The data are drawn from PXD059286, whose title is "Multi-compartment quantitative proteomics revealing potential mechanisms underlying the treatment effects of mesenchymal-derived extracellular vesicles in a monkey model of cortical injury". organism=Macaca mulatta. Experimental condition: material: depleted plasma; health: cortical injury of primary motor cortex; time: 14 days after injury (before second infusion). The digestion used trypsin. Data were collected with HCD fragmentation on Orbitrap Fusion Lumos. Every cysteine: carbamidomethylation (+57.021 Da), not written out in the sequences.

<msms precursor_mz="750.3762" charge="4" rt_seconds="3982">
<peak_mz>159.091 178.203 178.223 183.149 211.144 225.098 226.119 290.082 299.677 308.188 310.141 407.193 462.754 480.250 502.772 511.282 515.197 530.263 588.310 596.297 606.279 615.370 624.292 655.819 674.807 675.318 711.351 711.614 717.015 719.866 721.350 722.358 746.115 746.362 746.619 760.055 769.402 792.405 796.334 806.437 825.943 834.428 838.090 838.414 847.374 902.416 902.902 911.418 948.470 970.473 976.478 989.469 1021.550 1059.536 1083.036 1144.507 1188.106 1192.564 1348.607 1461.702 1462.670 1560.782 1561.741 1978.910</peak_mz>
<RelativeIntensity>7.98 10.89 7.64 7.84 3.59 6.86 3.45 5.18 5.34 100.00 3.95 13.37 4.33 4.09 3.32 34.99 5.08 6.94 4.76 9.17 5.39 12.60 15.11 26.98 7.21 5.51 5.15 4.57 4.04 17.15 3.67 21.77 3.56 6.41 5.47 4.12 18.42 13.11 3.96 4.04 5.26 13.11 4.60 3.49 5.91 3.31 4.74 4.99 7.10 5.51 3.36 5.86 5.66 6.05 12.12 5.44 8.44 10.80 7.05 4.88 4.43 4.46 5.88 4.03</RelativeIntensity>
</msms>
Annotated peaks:
| m/z | ion |
|---|---|
| 615.370 | y(5) |
| 308.188 | y(5)²⁺ |
| 462.754 | y(8)²⁺ |
| 1021.550 | y(9) |
| 511.282 | y(9)²⁺ |
| 655.819 | y(11)²⁺ |
| 719.866 | y(12)²⁺ |
| 480.250 | y(12)³⁺ |
| 769.402 | y(13)²⁺ |
| 825.943 | y(14)²⁺ |
| 970.473 | y(16)²⁺ |
| 1083.036 | y(18)²⁺ |
| 722.358 | y(18)³⁺ |
| 760.055 | y(19)³⁺ |
| 1188.106 | y(20)²⁺ |
| 792.405 | y(20)³⁺ |
| 838.090 | y(21)³⁺ |
| 624.292 | b(6) |
| 721.350 | b(7) |
| 834.428 | b(8) |
| 1059.536 | b(10) |
| 1348.607 | b(12) |
| 674.807 | b(12)²⁺ |
| 1461.702 | b(13) |
| 1560.782 | b(14) |
| 989.469 | b(17)²⁺ |
| 1192.564 | b(21)²⁺ |
| 299.677 | y(5)-NH3²⁺ |
| 502.772 | y(9)-NH3²⁺ |
| 711.351 | y(12)-NH3²⁺ |
| 606.279 | b(6)-H2O |
| 596.297 | a(6) |
| 806.437 | a(8) |
| 746.115 | parent-NH3⁴⁺ |
| 183.149 | internal-PL-CO |
| 211.144 | internal-PL |
| 225.098 | internal-SH |
| 226.119 | internal-PQ |
| 290.082 | internal-CE |
| 310.141 | internal-PPD |
| 407.193 | internal-PPPD |
| 515.197 | internal-PQCE |
| 159.091 | imm. W |
| 746.362 | parent-NH3⁴⁺ isotope |
| 746.619 | parent-NH3⁴⁺ 2nd isotope |
Top candidate: GVGWSHPLPQCEIVKCEPPPDIRNGR (highly likely, 90%)
Mods: only the fixed ones
Molecular formula: C130H204N40O38S2
Precursor mass error: +1.8 ppm
Matched intensity: 83%
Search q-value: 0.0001
Neutral mass: 2997.476 Da
Stretches of unproven order: G1-S5, P9-Q10, C11-E12, C16-E17, P19-D21, I22-R26